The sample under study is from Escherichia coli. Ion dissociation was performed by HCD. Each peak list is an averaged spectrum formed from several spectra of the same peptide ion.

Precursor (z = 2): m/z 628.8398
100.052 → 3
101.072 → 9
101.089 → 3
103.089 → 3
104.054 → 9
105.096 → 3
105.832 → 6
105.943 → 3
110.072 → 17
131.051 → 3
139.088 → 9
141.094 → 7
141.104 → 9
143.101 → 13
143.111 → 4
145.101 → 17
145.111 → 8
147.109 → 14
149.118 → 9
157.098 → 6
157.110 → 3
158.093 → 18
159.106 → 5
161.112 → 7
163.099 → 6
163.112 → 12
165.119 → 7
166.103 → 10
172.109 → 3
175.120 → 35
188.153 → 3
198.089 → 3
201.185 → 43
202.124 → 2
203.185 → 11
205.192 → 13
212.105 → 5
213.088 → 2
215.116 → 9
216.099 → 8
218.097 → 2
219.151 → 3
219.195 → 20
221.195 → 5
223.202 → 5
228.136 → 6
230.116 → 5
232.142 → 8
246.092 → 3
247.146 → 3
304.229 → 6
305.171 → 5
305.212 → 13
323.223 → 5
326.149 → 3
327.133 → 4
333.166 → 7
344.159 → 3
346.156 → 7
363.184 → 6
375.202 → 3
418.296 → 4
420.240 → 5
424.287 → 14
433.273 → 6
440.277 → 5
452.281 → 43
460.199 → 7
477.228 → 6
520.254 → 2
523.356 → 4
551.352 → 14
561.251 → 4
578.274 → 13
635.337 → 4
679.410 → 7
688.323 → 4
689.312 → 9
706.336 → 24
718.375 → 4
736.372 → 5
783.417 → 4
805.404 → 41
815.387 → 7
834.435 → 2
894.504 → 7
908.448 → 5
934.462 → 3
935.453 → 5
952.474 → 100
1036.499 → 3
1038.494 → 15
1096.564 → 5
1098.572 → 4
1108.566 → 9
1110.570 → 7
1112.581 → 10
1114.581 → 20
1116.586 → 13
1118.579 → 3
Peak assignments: 101.072: imm Q | 104.054: imm M | 157.110: y1-H2O+ | 158.093: y1-NH3+ | 175.120: y1+ | 215.116: y2-NH3+ | 232.142: y2+ | 305.212: tag ion | 326.149: internal QTN-H2O | 344.159: internal QTN | 346.156: y3-NH3+ | 363.184: y3+ | 424.287: a1+ | 452.281: b1+ | 460.199: y4-NH3+ | 477.228: y4+ | 523.356: a2+ | 551.352: b2+ | 561.251: y5-NH3+ | 578.274: y5+ | 679.410: b3+ | 688.323: y6-H2O+ | 689.312: y6-NH3+ | 706.336: y6+ | 805.404: y7+ | 894.504: b5+
First choice: (+304.21)-FVQTNMGR
ID confidence: 0.99
Not ruled out: none found
Modifications: an iTRAQ 8-plex tag on the N-terminus
Chemical formula: C47[13C]7H89N16[15N]O15S
Calculated monoisotopic mass: 1255.6650 Da
Explained intensity: 35%
Protein match: Protein UshA (ushA, P07024)
Location: 380-387
Taxon: Escherichia coli
Residues the ladder does not order: none